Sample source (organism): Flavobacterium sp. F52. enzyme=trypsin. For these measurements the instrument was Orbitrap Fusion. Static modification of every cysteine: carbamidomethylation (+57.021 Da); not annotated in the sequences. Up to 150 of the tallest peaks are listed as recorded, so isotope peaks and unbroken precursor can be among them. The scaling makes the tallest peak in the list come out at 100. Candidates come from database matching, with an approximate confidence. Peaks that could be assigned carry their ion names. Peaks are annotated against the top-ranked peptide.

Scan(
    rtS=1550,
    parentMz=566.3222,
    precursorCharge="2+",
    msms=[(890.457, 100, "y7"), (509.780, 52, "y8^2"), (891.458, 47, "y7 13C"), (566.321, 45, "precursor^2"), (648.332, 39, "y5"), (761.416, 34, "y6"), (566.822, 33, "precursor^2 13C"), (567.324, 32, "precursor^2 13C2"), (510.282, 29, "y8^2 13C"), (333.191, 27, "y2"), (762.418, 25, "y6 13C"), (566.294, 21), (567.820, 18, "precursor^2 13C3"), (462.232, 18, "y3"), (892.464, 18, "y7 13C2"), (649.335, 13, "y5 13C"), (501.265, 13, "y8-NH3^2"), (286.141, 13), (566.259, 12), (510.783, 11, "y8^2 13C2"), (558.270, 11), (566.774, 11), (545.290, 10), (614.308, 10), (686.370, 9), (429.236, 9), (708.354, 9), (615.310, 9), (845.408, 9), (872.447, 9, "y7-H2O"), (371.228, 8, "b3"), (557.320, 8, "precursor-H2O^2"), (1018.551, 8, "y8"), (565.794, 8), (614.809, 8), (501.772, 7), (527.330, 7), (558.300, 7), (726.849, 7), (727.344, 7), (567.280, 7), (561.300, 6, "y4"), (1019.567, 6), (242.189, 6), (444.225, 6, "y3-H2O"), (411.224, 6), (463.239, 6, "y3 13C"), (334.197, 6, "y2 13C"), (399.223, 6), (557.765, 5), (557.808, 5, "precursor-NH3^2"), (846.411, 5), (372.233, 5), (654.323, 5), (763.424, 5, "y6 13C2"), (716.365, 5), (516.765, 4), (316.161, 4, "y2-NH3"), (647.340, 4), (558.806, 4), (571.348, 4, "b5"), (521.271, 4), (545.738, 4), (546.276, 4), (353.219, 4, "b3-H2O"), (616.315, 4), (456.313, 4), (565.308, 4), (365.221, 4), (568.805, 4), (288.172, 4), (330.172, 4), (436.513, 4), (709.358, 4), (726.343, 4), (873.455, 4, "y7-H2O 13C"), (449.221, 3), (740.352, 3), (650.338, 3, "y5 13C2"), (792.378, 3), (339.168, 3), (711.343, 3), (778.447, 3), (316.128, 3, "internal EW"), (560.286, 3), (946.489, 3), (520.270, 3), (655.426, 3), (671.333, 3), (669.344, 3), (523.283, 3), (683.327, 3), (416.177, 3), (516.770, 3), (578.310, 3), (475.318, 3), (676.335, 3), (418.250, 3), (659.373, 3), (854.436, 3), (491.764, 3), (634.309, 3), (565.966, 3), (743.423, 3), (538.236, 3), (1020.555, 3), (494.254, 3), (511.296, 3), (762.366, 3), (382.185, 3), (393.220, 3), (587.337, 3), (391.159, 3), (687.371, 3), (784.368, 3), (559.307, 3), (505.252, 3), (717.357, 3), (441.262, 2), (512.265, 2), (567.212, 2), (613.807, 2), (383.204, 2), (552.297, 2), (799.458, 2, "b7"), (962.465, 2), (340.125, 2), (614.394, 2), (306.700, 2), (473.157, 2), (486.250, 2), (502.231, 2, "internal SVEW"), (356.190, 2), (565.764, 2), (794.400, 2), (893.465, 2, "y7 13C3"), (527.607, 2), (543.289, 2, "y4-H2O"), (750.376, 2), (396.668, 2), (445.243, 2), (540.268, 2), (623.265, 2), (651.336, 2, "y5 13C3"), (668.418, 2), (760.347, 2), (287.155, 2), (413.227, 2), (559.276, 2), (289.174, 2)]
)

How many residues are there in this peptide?
It has 9 residues.

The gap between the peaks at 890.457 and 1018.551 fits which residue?
The gap comes to 128.094. The residue that fits is lysine (K), residue mass 128.095.

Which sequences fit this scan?
LKELSVEWK [0.99]

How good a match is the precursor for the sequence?
m/z (calc) = 566.3241; error = -3.3 ppm.

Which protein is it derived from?
Adenylosuccinate lyase (purB, A0A1G5I344, Flavobacterium anhuiense), residues 153 to 161.

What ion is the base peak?
m/z 890.457 = y7; the last 7 residues (ELSVEWK), charge 1+.

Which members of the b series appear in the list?
b3, b5 and b7.